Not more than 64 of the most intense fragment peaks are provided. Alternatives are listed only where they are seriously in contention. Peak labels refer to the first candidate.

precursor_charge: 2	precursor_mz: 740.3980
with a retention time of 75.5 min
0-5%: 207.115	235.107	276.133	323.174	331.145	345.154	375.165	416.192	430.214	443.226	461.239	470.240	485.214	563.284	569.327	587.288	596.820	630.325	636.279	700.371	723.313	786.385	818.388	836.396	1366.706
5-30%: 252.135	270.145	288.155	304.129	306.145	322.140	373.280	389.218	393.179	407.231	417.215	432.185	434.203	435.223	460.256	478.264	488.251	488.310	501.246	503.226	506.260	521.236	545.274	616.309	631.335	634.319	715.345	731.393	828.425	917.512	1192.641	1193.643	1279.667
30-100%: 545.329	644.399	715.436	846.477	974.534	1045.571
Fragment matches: int. SF = 235.107, b3-H2O = 270.145, int. FAG = 276.133, b3 = 288.155, int. SSF-H2O = 304.129, int. SFA = 306.145, int. SSF = 322.140, int. AGAM = 331.145, y3 = 373.280, int. SSFA = 393.179, a4 = 407.231, b4-H2O = 417.215, b4 = 435.223, a5 = 478.264, b5-H2O = 488.251, y4 = 488.310, b5 = 506.260, b6-H2O = 545.274, y5 = 545.329, b6 = 563.284, y12(2+) = 596.820, b7-H2O = 616.309, y13-H2O(2+) = 631.335, b7 = 634.319, y6 = 644.399, y7 = 715.436, p-H2O(2+) = 731.393, b9-H2O = 818.388, b9 = 836.396, y8 = 846.477, y9 = 917.512, y10 = 974.534, y11 = 1045.571, y12 = 1192.641, y12 M+1 = 1193.643, y13 = 1279.667, y14 = 1366.706
Top candidate: LSSFAGAMAVGDLIK
Confidence in the match: confident
Competing matches: nothing close
Precursor mass error: +0.8 ppm; Explained intensity: 80%; Cleavages seen: 12 of 14; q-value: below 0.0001; Source protein: T-complex protein 1 subunit beta (EDS130_LOCUS4238, A0A814DIE8); Location: 29-43; Observed mass: 1478.781 Da; Stretches of unproven order: L13-K15

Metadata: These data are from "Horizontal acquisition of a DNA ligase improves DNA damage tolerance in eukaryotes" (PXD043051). Biological source: Adineta vaga. The peptides come from proteins digested with trypsin. Instrument of acquisition: timsTOF Pro.